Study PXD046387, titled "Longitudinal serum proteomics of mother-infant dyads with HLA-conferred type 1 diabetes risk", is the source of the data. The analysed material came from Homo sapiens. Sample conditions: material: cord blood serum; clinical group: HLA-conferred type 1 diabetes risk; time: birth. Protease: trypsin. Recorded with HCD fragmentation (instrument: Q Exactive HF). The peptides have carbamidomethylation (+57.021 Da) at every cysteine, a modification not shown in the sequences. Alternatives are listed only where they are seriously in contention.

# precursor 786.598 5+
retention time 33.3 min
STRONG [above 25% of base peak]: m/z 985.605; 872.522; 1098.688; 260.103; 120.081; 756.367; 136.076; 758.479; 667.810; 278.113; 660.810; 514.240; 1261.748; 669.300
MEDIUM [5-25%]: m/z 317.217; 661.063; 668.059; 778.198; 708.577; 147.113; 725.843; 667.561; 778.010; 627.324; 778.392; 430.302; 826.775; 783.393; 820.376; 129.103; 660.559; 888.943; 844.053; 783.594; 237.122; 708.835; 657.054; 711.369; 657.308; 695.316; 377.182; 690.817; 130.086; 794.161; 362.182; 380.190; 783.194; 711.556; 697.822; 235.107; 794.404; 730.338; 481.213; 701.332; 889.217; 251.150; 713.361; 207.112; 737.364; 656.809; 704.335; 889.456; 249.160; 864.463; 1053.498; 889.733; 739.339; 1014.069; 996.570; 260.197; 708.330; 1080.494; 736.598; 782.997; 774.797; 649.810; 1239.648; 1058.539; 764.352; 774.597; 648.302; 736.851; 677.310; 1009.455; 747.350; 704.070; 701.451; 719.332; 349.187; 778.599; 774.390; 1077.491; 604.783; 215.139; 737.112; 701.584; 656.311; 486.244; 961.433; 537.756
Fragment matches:
* 147.113 = y1
* 260.197 = y2
* 317.217 = y3
* 430.302 = y4
* 701.451 = y7
* 758.479 = y8
* 872.522 = y9
* 985.605 = y10
* 1098.688 = y11
* 1261.748 = y12
* 1014.069 = y19 2+
* 1239.648 = y23 2+
* 826.775 = y23 3+
* 864.463 = y24 3+
* 235.107 = b2
* 713.361 = b6
* 778.010 = b20 3+
* 129.103 = y1-H2O
* 130.086 = y1-NH3
* 207.112 = a2
* 782.997 = prec-H2O 5+
* 783.194 = prec-NH3 5+
* 362.182 = internal HLE-H2O
* 380.190 = internal HLE
* 120.081 = imm. F
* 136.076 = imm. Y
* 783.393 = prec-NH3 5+ M+1
* 783.594 = prec-NH3 5+ M+2
Top hit: SFVHLEPM[Oxidation]S[Formyl]HELPCGHTQTVQAHYILNGGTLLGLK
Conf.: 0.35
Could also be: -